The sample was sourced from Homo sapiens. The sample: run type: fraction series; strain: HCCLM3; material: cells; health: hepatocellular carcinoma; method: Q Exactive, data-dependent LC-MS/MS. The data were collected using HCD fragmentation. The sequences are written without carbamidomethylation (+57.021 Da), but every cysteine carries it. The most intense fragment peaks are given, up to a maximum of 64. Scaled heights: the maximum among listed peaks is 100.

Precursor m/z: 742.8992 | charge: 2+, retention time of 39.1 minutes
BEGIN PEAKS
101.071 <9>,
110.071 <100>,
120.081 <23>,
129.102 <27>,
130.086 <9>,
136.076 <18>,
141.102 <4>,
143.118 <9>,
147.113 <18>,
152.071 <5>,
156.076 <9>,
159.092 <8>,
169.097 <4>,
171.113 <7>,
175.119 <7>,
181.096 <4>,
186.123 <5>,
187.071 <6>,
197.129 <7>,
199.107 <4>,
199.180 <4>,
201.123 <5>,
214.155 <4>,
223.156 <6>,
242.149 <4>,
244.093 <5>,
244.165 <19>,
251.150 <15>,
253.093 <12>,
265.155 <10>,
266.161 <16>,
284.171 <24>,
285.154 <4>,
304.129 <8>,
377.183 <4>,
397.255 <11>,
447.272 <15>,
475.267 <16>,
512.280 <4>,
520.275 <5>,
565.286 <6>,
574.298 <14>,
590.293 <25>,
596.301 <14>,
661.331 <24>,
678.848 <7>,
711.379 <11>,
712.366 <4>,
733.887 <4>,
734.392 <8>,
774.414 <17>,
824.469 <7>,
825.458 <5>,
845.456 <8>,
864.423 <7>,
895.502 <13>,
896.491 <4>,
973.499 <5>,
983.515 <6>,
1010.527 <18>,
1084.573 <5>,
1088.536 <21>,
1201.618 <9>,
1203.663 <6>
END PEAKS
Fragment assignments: 147.113 y1 +K, 284.171 y2 +H, 397.255 y3 +L, 512.280 y4 +D, 711.379 y6 +AQ, 824.469 y7 +L, 895.502 y8 +A, 1010.527 y9 +D, 574.298 y10^2 +H, 475.267 b4, 590.293 b5 +D, 661.331 b6 +A, 774.414 b7 +L, 845.456 b8 +A, 1088.536 b10 +QD, 1201.618 b11 +L, 129.102 y1-18, 130.086 y1-17, 266.161 y2-18, 565.286 y10-18^2, 197.129 a2, 447.272 a4, 733.887 precursor-18^2, 187.071 internal-DA, 223.156 internal-LH-28, 244.093 internal-QD, 251.150 internal-LH, 253.093 internal-HD, 101.071 imm(Q), 110.071 imm(H), 734.392 precursor-18^2 iso1
Candidates, best first:
* [-17.0265]-QLLHDALAQDLHK - almost certain
Mods: cyclisation to pyroglutamate on the N-terminus; Error: +3.7 ppm; Matched intensity: 67%; Bonds covered: 10 of 12; Protein match: Aldehyde dehydrogenase family 3 member B1 (ALDH3B1, P43353); Protein positions: 42-54; Taxon: Homo sapiens; Neutral mass: 1483.784 Da; Residues whose order the peaks leave open: Q1-L3